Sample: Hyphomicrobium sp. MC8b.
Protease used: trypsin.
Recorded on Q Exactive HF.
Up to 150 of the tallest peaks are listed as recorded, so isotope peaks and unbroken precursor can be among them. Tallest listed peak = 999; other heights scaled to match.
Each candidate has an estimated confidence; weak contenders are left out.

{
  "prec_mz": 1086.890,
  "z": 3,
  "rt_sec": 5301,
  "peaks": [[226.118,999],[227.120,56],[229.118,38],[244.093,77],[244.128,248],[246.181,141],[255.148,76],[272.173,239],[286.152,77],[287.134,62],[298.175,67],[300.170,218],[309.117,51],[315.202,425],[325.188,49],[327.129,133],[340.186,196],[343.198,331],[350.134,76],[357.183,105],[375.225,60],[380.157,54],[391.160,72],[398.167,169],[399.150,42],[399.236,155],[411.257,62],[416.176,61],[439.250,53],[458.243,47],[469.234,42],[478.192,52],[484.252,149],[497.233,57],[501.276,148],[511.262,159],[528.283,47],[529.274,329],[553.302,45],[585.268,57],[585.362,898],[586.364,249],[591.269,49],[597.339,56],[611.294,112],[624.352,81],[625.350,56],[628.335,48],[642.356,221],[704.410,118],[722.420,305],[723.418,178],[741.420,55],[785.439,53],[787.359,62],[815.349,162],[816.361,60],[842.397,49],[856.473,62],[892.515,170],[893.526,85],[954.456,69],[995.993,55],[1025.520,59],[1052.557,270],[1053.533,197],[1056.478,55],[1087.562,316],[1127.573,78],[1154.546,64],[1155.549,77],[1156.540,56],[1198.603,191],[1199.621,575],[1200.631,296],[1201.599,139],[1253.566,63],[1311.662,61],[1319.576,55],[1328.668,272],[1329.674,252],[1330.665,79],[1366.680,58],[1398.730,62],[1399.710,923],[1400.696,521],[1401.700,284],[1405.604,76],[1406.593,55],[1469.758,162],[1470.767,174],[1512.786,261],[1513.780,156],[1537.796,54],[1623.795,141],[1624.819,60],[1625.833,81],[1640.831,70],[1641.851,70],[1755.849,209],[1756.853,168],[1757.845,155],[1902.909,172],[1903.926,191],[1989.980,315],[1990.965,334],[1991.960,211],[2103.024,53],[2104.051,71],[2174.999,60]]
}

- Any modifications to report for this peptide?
  Affirmative: carbamidomethylation on C21.

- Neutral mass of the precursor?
  A neutral mass of 3257.648 Da follows from (m/z − 1.00728) × 3.

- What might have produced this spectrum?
  ATAVWLVENTALSFDQIAEFC(+57.02)GLHPLEVK
ID confidence: confident, 99%

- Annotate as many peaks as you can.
  b3-H2O: 226.118
y12: 1399.710
y5: 585.362
y10: 1199.621
a4: 315.202
b4: 343.198
b5: 529.274
y17: 1989.980
y6: 722.420
y10 13C: 1200.631
y11: 1328.668
y9: 1052.557
y13: 1512.786
y11 13C: 1329.674
y5 13C: 586.364
b3: 244.128
WL-CO internal: 272.173
b6: 642.356
WL internal: 300.170
y15: 1755.849
PLE internal: 340.186
y16 13C: 1903.926
y6 13C: 723.418
y16: 1902.909
y8: 892.515
y15 13C: 1756.853
b5-H2O: 511.262
y13 13C: 1513.780
VWL internal: 399.236
y15 13C2: 1757.845
y14-NH3: 1623.795
y2: 246.181
y6-H2O: 704.410
y8 13C: 893.526
b6-H2O: 624.352
EN internal: 244.093
VW internal: 286.152
SFD internal: 350.134
FDQ internal: 391.160
y14: 1640.831
NTA internal: 287.134
ENTA internal: 416.176
y11-NH3: 1311.662
y3: 375.225
b6-H2O 13C: 625.350
b3-H2O 13C: 227.120
b7: 741.420
y18: 2103.024
SFDQ internal: 478.192
b4-H2O: 325.188
WLVE internal: 528.283
VE internal: 229.118

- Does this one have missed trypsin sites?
  Missed sites: 0.

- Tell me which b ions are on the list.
  b3, b4, b5, b6 and b7.